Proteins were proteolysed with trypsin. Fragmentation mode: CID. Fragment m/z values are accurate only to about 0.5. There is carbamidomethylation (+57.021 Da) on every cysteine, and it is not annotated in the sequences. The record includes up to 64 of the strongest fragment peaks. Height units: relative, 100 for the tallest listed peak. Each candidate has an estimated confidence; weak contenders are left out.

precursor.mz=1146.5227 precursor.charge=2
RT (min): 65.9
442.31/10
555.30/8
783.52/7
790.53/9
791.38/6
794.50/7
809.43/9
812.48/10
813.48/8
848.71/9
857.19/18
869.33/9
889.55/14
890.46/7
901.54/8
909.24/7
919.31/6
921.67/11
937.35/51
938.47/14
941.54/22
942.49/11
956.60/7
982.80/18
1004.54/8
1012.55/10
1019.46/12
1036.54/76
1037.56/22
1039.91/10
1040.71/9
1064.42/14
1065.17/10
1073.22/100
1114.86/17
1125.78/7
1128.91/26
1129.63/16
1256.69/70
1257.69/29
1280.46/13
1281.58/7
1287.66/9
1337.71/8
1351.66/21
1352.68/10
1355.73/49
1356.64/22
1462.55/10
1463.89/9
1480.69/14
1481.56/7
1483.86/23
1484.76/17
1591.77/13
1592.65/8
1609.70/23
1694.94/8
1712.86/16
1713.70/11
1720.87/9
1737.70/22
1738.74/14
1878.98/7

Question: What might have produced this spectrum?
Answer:
1) VNDLIKEEAEDVKNDESTDE | 0.99

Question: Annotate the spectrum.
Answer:
| m/z | ion |
|---|---|
| 1073.22 | b19²⁺ |
| 1036.54 | y9 |
| 1256.69 | b11 |
| 937.35 | y8 |
| 1355.73 | b12 |
| 1257.69 | b11 M+1 |
| 1609.70 | y14 |
| 1483.86 | b13 |
| 1037.56 | y9 M+1 |
| 1737.70 | y15 |
| 1356.64 | b12 M+1 |
| 941.54 | b8 |
| 1351.66 | y12 |
| 982.80 | y17²⁺ |
| 857.19 | b15²⁺ |
| 1484.76 | b13 M+1 |
| 1712.86 | b15 |
| 938.47 | y8 M+1 |
| 1738.74 | y15 M+1 |
| 1480.69 | y13 |
| 1280.46 | y11 |
| 1591.77 | y14-H2O |
| 1019.46 | y9-NH3 |
| 1713.70 | b15 M+1 |
| 942.49 | b8 M+1 |
| 921.67 | b16²⁺ |
| 1352.68 | y12 M+1 |
| 1012.55 | b9 |
| 442.31 | b4 |
| 1462.55 | y13-H2O |
| 812.48 | b7 |
| 809.43 | y7 |
| 869.33 | y15²⁺ |
| 1694.94 | b15-H2O |
| 1337.71 | b12-H2O |
| 555.30 | b5 |
| 1481.56 | y13 M+1 |
| 1281.58 | y11 M+1 |
| 794.50 | b7-H2O |
| 919.31 | y8-H2O |

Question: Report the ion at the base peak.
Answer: m/z 1073.22: b19²⁺, the first 19 residues (VNDLIKEEAEDVKNDESTD), charge 2+.

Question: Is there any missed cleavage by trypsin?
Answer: Count: 2. Location: after K6 and K13.